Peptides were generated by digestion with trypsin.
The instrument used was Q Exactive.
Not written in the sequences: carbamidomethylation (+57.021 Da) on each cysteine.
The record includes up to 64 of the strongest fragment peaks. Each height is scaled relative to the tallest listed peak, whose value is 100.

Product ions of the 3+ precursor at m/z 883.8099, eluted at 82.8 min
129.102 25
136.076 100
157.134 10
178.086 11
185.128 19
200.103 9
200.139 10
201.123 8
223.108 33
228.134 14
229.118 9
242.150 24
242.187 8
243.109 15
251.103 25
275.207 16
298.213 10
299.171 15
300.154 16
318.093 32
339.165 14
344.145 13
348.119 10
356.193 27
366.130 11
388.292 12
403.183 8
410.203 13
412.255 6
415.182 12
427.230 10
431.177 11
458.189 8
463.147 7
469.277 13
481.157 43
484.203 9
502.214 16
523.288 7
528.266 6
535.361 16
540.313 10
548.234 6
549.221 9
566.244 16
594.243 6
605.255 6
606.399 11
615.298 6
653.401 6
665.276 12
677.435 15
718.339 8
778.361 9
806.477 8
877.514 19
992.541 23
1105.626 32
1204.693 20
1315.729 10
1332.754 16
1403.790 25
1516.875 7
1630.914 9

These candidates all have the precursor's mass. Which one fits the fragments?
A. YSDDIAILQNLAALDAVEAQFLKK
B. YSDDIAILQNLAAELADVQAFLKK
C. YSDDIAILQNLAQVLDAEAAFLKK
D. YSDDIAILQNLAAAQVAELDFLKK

Choice C (YSDDIAILQNLAQVLDAEAAFLKK). Counting the matched b and y ions gives 13 for A, 14 for B, 20 for C and 13 for D.

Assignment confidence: very high
Fragment annotation: 275.207 is y2, 388.292 is y3, 535.361 is y4, 606.399 is y5, 677.435 is y6, 806.477 is y7, 877.514 is y8, 992.541 is y9, 1105.626 is y10, 1204.693 is y11, 1332.754 is y12, 1403.790 is y13, 1516.875 is y14, 1630.914 is y15, 251.103 is b2, 366.130 is b3, 481.157 is b4, 594.243 is b5, 665.276 is b6, 778.361 is b7, 129.102 is y1-H2O, 1315.729 is y12-NH3, 348.119 is b3-H2O, 463.147 is b4-H2O, 223.108 is a2, 566.244 is a5, 157.134 is IA-CO internal, 185.128 is IA internal, 200.103 is AQ internal, 200.139 is NL-CO internal, 201.123 is DI-CO internal, 228.134 is NL internal, 229.118 is DI internal, 242.150 is LQ internal, 242.187 is LK internal, 243.109 is QN internal, 298.213 is IAI internal, 299.171 is NLA internal, 300.154 is DIA internal, 318.093 is SDD internal, 344.145 is DDI internal, 356.193 is LQN internal, 412.255 is LAQV internal, 415.182 is DDIA internal, 427.230 is QNLA internal, 431.177 is SDDI internal, 469.277 is ILQN internal, 136.076 is immonium Y